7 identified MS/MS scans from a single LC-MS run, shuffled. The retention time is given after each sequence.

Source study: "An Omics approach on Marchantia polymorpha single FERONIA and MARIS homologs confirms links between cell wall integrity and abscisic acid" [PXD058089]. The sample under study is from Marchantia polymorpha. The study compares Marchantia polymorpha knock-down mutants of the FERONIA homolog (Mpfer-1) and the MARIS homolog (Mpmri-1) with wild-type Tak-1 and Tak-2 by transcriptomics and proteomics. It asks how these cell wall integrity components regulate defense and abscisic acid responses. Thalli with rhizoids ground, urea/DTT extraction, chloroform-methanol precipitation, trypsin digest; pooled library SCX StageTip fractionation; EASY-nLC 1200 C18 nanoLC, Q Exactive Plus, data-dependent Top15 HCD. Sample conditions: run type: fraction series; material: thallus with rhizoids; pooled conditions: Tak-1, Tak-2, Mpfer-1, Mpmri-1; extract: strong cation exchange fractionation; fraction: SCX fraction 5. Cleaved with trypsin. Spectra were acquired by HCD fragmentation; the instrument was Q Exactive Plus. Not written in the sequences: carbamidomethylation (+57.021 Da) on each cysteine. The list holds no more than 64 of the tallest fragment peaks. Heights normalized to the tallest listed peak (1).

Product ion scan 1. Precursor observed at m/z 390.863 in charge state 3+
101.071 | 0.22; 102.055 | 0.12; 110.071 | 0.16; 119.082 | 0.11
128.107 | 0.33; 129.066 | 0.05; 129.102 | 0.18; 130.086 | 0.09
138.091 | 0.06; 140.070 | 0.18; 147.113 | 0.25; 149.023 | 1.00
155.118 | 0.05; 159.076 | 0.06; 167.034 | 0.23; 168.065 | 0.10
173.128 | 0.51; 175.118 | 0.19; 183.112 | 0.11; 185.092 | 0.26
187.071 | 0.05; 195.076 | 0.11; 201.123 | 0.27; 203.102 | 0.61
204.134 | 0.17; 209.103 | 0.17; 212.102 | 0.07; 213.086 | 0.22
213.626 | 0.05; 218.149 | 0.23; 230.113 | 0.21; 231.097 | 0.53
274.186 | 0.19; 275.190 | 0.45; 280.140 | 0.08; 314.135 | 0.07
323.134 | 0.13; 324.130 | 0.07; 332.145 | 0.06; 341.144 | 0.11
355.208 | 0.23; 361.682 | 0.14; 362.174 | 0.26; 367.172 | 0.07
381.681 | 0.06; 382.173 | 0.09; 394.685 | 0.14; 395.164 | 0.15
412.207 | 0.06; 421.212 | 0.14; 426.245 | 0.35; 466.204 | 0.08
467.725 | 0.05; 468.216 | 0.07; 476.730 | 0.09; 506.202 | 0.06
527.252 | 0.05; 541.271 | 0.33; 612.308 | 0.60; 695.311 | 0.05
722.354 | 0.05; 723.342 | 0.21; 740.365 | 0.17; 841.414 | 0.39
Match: VTETQADAHAK (prob. 0.99)
Peak identities:
* 101.071 = imm. Q
* 102.055 = imm. E
* 110.071 = imm. H
* 129.102 = y1-H2O
* 130.086 = y1-NH3
* 147.113 = y1
* 159.076 = int(AD-CO)
* 173.128 = a2
* 183.112 = b2-H2O
* 187.071 = int(AD)
* 201.123 = b2
* 203.102 = int(TE-CO)
* 209.103 = int(AH)
* 212.102 = int(TQ-H2O)
* 213.086 = int(TE-H2O)
* 213.626 = y4++
* 218.149 = y2
* 230.113 = int(TQ)
* 231.097 = int(TE)
* 280.140 = int(AHA)
* 314.135 = int(TET-H2O)
* 324.130 = int(DAH)
* 332.145 = int(TET)
* 355.208 = y3
* 361.682 = y7-H2O++
* 362.174 = y7-NH3++
* 395.164 = int(ADAH)
* 412.207 = y8-H2O++
* 421.212 = y8++
* 426.245 = y4
* 468.216 = b9-H2O++
* 476.730 = y9-H2O++
* 527.252 = y10-H2O++
* 541.271 = y5
* 612.308 = y6
* 722.354 = y7-H2O
* 723.342 = y7-NH3
* 740.365 = y7
* 841.414 = y8
tR = 6.2 min

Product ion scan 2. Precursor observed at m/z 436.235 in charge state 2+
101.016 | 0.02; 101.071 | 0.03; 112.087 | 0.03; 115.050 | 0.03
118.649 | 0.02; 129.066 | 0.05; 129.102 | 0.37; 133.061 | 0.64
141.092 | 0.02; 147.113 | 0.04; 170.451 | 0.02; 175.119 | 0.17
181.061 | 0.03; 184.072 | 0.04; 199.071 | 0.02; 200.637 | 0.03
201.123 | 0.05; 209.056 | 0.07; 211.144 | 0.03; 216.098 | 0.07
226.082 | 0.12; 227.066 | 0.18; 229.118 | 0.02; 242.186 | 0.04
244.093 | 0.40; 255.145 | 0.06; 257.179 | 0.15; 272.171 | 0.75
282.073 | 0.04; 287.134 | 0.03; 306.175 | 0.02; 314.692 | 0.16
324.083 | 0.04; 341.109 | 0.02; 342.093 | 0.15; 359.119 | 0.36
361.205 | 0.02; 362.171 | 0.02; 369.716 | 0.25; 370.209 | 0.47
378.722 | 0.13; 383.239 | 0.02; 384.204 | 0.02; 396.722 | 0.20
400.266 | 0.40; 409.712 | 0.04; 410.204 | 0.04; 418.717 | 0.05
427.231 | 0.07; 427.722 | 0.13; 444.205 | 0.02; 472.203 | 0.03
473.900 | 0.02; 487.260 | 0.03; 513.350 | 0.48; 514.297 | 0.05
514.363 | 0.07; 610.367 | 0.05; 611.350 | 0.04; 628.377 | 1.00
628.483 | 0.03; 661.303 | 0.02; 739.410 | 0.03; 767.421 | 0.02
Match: DQDLKPR (prob. 0.99)
Peak identities:
* 101.071 = imm. Q
* 112.087 = imm. R-NH3
* 175.119 = y1
* 201.123 = int(DL-CO)
* 216.098 = a2
* 226.082 = b2-H2O
* 227.066 = b2-NH3
* 229.118 = int(DL)
* 242.186 = int(LK)
* 244.093 = b2
* 255.145 = y2-NH3
* 257.179 = y4++
* 272.171 = y2
* 306.175 = y5-NH3++
* 314.692 = y5++
* 341.109 = b3-H2O
* 342.093 = b3-NH3
* 359.119 = b3
* 369.716 = y6-H2O++
* 370.209 = y6-NH3++
* 378.722 = y6++
* 383.239 = y3-NH3
* 400.266 = y3
* 427.231 = prec-H2O++
* 427.722 = prec-NH3++
* 444.205 = a4
* 472.203 = b4
* 513.350 = y4
* 610.367 = y5-H2O
* 611.350 = y5-NH3
* 628.377 = y5
* 739.410 = y6-NH3
tR = 8.4 min

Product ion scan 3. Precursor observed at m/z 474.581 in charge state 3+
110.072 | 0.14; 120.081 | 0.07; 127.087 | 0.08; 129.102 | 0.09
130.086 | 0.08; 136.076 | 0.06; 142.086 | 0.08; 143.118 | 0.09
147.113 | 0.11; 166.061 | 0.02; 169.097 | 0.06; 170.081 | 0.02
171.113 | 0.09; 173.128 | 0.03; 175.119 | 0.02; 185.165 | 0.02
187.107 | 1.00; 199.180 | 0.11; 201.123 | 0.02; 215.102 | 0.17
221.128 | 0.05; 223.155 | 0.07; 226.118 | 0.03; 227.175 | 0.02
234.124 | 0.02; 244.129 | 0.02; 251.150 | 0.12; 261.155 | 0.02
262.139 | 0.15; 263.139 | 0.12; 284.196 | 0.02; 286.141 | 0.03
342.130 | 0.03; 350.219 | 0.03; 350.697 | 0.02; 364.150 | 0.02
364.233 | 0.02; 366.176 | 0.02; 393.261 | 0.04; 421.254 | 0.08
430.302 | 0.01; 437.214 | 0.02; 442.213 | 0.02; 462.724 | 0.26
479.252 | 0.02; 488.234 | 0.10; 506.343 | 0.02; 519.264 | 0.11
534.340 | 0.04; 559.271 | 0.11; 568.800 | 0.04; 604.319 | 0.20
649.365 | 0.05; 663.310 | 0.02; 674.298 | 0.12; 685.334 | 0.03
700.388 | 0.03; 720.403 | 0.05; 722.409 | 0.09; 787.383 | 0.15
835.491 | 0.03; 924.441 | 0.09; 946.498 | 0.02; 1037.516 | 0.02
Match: DVAVLHIDAPEDK (prob. 0.99)
Peak identities:
* 110.072 = imm. H
* 129.102 = y1-H2O
* 130.086 = y1-NH3
* 143.118 = int(VA-CO)
* 147.113 = y1
* 169.097 = int(AP)
* 171.113 = int(VA)
* 187.107 = a2
* 215.102 = b2
* 223.155 = int(LH-CO)
* 244.129 = y2-H2O
* 251.150 = int(LH)
* 262.139 = y2
* 284.196 = int(AVL)
* 286.141 = b3
* 342.130 = int(PED)
* 350.219 = int(VLH)
* 364.233 = int(LHI)
* 366.176 = int(HID)
* 421.254 = int(AVLH)
* 437.214 = int(HIDA)
* 462.724 = y8++
* 488.234 = y4
* 519.264 = y9++
* 559.271 = y5
* 568.800 = y10++
* 604.319 = y11++
* 674.298 = y6
* 787.383 = y7
* 924.441 = y8
* 1037.516 = y9
tR = 66.2 min

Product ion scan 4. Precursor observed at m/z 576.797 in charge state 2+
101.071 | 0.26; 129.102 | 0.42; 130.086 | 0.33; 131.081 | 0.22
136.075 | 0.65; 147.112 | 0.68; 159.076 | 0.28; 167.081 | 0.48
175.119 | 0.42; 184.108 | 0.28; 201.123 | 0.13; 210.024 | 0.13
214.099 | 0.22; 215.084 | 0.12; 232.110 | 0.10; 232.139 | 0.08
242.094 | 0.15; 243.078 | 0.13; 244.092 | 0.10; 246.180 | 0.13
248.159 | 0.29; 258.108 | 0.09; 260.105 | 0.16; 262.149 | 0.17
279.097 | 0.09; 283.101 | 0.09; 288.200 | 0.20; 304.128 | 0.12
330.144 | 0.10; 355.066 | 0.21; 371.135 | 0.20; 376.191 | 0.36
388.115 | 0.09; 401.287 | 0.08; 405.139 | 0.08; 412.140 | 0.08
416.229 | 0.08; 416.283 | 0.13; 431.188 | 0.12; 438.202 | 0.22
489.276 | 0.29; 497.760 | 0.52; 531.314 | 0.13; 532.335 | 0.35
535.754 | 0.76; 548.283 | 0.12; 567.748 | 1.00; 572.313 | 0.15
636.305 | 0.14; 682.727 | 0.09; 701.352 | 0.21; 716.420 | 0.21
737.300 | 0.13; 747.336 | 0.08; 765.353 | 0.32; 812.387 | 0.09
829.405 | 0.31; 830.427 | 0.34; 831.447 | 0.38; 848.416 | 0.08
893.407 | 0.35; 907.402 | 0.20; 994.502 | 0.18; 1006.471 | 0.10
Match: GTYDGKDVAVK (prob. 0.99)
Peak identities:
* 129.102 = y1-H2O
* 130.086 = y1-NH3
* 131.081 = a2
* 136.075 = imm. Y
* 147.112 = y1
* 159.076 = b2
* 246.180 = y2
* 304.128 = b3-H2O
* 416.229 = y8++
* 416.283 = y4
* 497.760 = y9++
* 531.314 = y5
* 548.283 = y10++
* 716.420 = y7
* 737.300 = b7
* 831.447 = y8
* 907.402 = b9
* 994.502 = y9
* 1006.471 = b10
tR = 22.0 min

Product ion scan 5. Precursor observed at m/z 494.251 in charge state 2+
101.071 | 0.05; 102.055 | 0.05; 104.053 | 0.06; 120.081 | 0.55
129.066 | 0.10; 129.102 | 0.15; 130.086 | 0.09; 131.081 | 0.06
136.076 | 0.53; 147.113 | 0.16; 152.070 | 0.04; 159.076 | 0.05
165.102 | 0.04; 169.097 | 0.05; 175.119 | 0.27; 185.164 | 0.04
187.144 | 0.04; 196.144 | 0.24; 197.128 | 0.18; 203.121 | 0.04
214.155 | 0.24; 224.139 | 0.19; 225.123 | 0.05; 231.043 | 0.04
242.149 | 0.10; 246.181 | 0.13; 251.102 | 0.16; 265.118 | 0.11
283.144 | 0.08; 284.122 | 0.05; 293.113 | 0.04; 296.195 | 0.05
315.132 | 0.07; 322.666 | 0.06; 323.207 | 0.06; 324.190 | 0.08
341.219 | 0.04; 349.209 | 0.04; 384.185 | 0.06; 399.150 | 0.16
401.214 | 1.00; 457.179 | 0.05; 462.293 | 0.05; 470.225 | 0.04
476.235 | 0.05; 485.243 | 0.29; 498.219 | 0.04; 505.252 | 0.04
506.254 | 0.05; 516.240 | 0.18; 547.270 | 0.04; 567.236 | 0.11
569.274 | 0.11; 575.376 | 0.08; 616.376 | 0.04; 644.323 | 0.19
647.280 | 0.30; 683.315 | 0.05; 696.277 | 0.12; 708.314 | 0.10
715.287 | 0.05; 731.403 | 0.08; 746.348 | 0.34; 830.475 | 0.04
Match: QLVMDPER (prob. 0.99)
Peak identities:
* 101.071 = a1
* 102.055 = imm. E
* 104.053 = imm. M
* 175.119 = y1
* 214.155 = a2
* 224.139 = b2-H2O
* 225.123 = b2-NH3
* 242.149 = b2
* 323.207 = b3-H2O
* 324.190 = b3-NH3
* 341.219 = b3
* 384.185 = y3-NH3
* 401.214 = y3
* 485.243 = prec-H2O++
* 516.240 = y4
* 569.274 = b5-H2O
* 647.280 = y5
* 746.348 = y6
tR = 41.6 min

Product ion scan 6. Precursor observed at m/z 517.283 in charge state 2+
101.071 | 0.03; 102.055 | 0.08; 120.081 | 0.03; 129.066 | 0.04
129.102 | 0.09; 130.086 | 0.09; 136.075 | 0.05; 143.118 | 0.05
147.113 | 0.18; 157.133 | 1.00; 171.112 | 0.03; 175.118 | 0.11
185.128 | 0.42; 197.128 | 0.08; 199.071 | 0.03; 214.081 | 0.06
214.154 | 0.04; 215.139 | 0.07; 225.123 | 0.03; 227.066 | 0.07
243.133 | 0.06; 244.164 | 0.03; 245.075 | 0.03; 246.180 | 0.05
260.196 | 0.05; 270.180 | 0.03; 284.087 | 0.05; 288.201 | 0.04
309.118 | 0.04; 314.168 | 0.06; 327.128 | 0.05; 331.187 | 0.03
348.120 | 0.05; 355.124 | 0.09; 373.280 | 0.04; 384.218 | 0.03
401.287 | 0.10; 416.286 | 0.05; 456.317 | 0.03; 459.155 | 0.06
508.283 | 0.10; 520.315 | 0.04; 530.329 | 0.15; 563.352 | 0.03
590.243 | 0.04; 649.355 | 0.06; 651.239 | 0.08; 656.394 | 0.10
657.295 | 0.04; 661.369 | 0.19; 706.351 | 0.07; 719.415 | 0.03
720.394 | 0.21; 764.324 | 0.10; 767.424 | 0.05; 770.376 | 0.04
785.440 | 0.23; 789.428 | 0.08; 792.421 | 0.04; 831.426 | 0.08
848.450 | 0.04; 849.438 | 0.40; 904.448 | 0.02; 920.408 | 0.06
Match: ALEAEM[Oxidation]LLK (prob. 0.99)
Peak identities:
* 102.055 = imm. E
* 129.102 = y1-H2O
* 130.086 = y1-NH3
* 147.113 = y1
* 157.133 = a2
* 185.128 = b2
* 215.139 = int(LE-CO)
* 225.123 = int(LE-H2O)
* 243.133 = int(LE)
* 260.196 = y2
* 314.168 = b3
* 348.120 = int(AEM[Oxidation])
* 373.280 = y3
* 456.317 = y4-CH4SO
* 508.283 = prec-H2O++
* 520.315 = y4
* 649.355 = y5
* 656.394 = y6-CH4SO
* 720.394 = y6
* 785.440 = y7-CH4SO
* 831.426 = y7-H2O
* 849.438 = y7
Looks chimeric with: EDGAMELLR (2+, m/z 517.25): y1 175.118, b2 245.075, y2 288.201, y3 401.287, y4 530.329, y5 661.369, y7 789.428, y8 904.448
tR = 63.6 min

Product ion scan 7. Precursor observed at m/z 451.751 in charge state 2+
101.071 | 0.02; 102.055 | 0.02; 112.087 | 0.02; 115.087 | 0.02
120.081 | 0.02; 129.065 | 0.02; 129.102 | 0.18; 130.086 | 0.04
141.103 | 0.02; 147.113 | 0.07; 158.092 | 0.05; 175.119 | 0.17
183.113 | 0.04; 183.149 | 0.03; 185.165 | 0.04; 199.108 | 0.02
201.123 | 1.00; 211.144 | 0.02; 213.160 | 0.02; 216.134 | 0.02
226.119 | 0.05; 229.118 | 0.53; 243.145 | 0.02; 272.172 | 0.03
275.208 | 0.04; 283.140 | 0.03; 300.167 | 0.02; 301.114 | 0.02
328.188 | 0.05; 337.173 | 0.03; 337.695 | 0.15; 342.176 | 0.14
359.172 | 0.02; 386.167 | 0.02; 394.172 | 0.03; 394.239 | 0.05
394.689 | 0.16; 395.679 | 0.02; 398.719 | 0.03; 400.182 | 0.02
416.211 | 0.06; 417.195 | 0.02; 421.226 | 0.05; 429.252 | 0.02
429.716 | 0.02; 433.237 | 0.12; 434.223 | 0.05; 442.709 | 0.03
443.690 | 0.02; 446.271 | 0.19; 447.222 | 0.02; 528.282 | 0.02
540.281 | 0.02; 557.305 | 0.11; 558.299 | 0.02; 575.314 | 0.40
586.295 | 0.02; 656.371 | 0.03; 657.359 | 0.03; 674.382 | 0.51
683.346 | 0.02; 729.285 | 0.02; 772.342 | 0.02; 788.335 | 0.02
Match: DLVEGNKK (prob. 0.99)
Peak identities:
* 102.055 = imm. E
* 129.102 = y1-H2O
* 130.086 = y1-NH3
* 147.113 = y1
* 185.165 = int(LV-CO)
* 201.123 = a2
* 213.160 = int(LV)
* 229.118 = b2
* 243.145 = int(NK)
* 275.208 = y2
* 300.167 = int(GNK)
* 301.114 = int(EGN)
* 328.188 = b3
* 337.695 = y6++
* 394.239 = y7++
* 400.182 = int(VEGN)
* 446.271 = y4
* 557.305 = y5-H2O
* 575.314 = y5
* 656.371 = y6-H2O
* 657.359 = y6-NH3
* 674.382 = y6
tR = 6.6 min